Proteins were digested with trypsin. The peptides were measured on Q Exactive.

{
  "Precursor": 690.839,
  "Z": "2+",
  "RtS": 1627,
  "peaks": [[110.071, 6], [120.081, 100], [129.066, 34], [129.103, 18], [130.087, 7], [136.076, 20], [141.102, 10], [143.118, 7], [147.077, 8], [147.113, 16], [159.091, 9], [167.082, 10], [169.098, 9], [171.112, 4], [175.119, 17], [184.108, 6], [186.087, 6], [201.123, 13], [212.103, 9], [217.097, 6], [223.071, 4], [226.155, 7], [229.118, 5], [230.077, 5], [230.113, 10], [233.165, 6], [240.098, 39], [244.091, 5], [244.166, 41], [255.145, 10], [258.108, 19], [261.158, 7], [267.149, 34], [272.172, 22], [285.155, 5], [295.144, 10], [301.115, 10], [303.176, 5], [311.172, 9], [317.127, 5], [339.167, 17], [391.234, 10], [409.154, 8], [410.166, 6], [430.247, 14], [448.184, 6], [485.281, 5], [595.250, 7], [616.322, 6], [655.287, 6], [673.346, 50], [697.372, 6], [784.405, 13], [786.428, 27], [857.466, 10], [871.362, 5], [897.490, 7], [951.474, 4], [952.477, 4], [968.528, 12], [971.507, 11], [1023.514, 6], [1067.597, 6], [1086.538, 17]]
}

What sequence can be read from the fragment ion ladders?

The precursor sits at m/z 690.839 with charge 2+, so the neutral mass is 1379.663 Da.

Here is the y series, read from the C-terminus and starting from water plus a proton (19.018):
y1 175.119: +156.101 = R
y2 272.172: +97.053 = P
y4 485.281: +213.109 = a gap, perhaps G + R, or N + V
y5 616.322: +131.041 = M
y6 673.346: +57.024 = G
y7 786.428: +113.082 = L/I
y8 857.466: +71.038 = A
y9 971.507: +114.041 = N
y10 1086.538: +115.031 = D
What remains between the final y ion and the whole peptide (MH+)? 294.13 = a gap consistent with F + F

Here is the b series, read from the N-terminus and starting from a proton (1.007):
b2 295.144: +294.137 = a gap consistent with F + F
b3 410.166: +115.022 = D
b5 595.250: +185.084 = a gap, perhaps A + N, or G + Q

Combined: <294.137>DNALGM<213.109>PR. These steps give only the mass of each gap. L = Leu or Ile.

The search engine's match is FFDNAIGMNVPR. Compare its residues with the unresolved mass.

FF accounts for the 294.137 gap (calc. 294.137).
NV accounts for the 213.109 gap (calc. 213.111).
Peptide mass: 1379.666 Da (calculated).

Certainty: high
Interpreted peaks: y1 at 175.12, y2 at 272.17, y4 at 485.28, y5 at 616.32, y6 at 673.35, y7 at 786.43, y8 at 857.47, y9 at 971.51, y10 at 1086.54, b2 at 295.14, b3 at 410.17, b5 at 595.25, y2-17 at 255.15, a2 at 267.15, int. DNA at 301.12, int. NVP at 311.17, int. FDNA at 448.18, immonium F at 120.08
Probably mixed in: QMGLTDQDIVALSGGHTLGR (3+), giving b3 at 317.13, y7 at 697.37, y8 at 784.41, y9 at 897.49, y10 at 968.53, y11 at 1067.60